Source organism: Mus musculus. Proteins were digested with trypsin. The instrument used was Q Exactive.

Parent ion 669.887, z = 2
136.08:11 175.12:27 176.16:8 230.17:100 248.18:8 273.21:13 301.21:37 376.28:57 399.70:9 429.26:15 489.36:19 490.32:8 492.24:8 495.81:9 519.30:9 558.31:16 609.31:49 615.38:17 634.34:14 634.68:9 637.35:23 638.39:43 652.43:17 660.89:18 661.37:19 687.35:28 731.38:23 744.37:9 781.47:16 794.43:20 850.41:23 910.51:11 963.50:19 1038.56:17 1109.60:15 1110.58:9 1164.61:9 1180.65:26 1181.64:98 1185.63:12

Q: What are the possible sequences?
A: [+229.1629]-AQEEYIK[+229.1629] [0.99]

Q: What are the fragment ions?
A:
230.17,intact tag
376.28,y1
301.21,b1
687.35,b4
850.41,b5
489.36,y2
661.37,p-NH3++
963.50,b6
660.89,p-H2O++
1038.56,y6
652.43,y3
558.31,b3
781.47,y4
429.26,b2
273.21,a1
910.51,y5
136.08,imm. Y